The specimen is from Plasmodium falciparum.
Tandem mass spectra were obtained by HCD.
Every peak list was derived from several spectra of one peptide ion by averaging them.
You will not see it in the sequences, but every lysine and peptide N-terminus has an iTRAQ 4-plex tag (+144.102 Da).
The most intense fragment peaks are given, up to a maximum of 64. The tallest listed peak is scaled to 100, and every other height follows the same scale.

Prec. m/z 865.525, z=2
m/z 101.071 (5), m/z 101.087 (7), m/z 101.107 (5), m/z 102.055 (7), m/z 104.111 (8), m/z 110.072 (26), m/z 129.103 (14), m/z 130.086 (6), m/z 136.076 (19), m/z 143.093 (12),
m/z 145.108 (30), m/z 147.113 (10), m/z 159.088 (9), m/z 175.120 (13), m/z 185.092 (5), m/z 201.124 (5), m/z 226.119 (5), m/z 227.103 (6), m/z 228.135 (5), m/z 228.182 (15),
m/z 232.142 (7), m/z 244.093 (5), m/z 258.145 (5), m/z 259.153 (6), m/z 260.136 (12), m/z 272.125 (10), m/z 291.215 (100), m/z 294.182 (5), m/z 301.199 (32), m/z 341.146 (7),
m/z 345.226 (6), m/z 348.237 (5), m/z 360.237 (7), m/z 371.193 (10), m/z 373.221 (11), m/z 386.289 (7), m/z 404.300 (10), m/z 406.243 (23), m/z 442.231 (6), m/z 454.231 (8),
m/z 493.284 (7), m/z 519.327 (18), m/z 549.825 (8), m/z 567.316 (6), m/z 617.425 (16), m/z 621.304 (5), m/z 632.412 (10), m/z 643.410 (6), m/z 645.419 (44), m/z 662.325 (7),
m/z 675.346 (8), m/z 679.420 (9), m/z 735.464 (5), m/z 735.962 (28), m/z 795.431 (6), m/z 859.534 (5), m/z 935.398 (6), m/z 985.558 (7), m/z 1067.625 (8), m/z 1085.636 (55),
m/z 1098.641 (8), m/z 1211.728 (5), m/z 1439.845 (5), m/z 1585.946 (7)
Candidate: DLKPENILLDK
Confidence: moderate
Next best: DLKPENLLLDK, very weak
Fragment matches, assuming the first: {"y1": 291.215, "y2": 406.243, "y3": 519.327, "y4": 632.412, "y6": 859.534, "y8": 1085.636, "y9++": 679.420, "y10++": 735.962, "b1": 260.136, "b2": 373.221, "b3": 645.419, "b6": 985.558, "b6++": 493.284, "b7": 1098.641, "b7++": 549.825, "b8": 1211.728, "b10": 1439.845, "y8-H2O": 1067.625, "a1": 232.142, "a2": 345.226, "a3": 617.425, "int(PE)": 227.103, "int(NI)": 228.135, "int(EN)": 244.093, "int(PEN)": 341.146, "int(LK)": 386.289, "int(PENI)": 454.231, "int(PENIL)": 567.316, "immonium E": 102.055, "whole tag": 145.108}